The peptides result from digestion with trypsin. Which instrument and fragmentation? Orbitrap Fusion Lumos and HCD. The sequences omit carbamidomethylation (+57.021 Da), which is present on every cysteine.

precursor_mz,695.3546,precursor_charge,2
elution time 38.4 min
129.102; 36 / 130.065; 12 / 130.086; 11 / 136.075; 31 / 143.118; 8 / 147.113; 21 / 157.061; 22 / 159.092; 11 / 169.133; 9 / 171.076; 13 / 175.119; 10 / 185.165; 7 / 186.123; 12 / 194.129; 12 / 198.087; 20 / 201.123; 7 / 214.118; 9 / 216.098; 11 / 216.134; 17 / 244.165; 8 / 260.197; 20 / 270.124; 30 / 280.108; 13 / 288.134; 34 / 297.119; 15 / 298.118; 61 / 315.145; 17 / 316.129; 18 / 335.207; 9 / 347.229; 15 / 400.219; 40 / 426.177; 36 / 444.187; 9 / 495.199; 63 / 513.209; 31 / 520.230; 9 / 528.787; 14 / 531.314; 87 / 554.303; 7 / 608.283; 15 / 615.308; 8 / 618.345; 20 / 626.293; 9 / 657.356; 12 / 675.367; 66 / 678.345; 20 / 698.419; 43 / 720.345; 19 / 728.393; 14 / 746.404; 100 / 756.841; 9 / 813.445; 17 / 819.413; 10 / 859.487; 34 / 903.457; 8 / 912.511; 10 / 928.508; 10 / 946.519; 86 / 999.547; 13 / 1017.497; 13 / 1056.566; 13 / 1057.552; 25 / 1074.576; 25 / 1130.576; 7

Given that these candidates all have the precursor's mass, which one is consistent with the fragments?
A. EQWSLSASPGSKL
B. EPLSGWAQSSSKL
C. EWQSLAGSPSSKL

The answer is C, EWQSLAGSPSSKL. Count of matched b and y ions: 6 for A, 2 for B and 11 for C.

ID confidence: 99%
Assigned peaks: y8+ at 746.404, y5+ at 531.314, y10+ at 946.519, y7+ at 675.367, b2-H2O+ at 298.118, internal QSLA at 400.219, b3-H2O+ at 426.177, y9+ at 859.487, a2+ at 288.134, b4-H2O+ at 513.209, y11-NH3+ at 1057.552, y11+ at 1074.576, y6+ at 618.345, internal QS-H2O at 198.087, y2+ at 260.197, b2+ at 316.129, internal SK at 216.134, internal WQ at 315.145, y3+ at 347.229, y8-H2O+ at 728.393, y11-H2O++ at 528.787, y11-H2O+ at 1056.566, y7-H2O+ at 657.356, internal QS at 216.098, Imm-W at 159.092, y10-H2O+ at 928.508, b3+ at 444.187, b5-H2O+ at 626.293, internal SL at 201.123